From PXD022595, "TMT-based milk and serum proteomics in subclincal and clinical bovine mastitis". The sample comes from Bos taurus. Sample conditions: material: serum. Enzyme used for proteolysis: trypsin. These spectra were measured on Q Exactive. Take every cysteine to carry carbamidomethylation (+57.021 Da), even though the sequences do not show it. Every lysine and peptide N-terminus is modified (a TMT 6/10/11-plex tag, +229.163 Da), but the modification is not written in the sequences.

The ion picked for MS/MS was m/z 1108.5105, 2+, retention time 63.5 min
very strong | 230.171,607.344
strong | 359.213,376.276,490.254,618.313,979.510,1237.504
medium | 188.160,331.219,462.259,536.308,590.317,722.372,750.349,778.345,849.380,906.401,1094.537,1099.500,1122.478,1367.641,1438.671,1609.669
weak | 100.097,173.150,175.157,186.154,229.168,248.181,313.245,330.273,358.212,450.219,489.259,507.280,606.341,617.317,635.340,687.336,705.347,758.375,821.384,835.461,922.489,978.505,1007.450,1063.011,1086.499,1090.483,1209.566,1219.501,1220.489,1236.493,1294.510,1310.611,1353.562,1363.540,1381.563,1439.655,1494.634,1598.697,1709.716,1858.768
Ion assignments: 230.171 (intact tag) | 331.219 (a1) | 359.213 (b1) | 376.276 (y1) | 462.259 (a2) | 490.254 (b2) | 536.308 (y2) | 590.317 (a3) | 607.344 (y3) | 618.313 (b3) | 705.347 (y4-NH3) | 722.372 (y4) | 750.349 (a4) | 778.345 (b4) | 821.384 (a5) | 835.461 (y5) | 849.380 (b5) | 906.401 (b6) | 922.489 (y6) | 979.510 (y7) | 1007.450 (b7) | 1094.537 (y8) | 1099.500 (precursor-H2O++) | 1122.478 (b8) | 1209.566 (y9) | 1219.501 (b9-H2O) | 1220.489 (b9-NH3) | 1237.504 (b9) | 1310.611 (y10) | 1353.562 (a11) | 1363.540 (b11-H2O) | 1367.641 (y11) | 1381.563 (b11) | 1438.671 (y12) | 1494.634 (b12) | 1598.697 (y13) | 1609.669 (b13)
Sequences that fit: {"EMQCAGTDDGSIDACK": "99%"}
Molecular formula: C82[13C]8H148N22[15N]2O34S3
Theoretical neutral mass: 2214.9961 Da
Precursor mass error: +4.7 ppm
Share of listed intensity explained: 87%
Cleavages seen: 15 of 15
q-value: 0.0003
Protein match: Complement factor I (CFI, A0A3Q1MIF4)
Residues: 542-557
Stretches of unproven order: none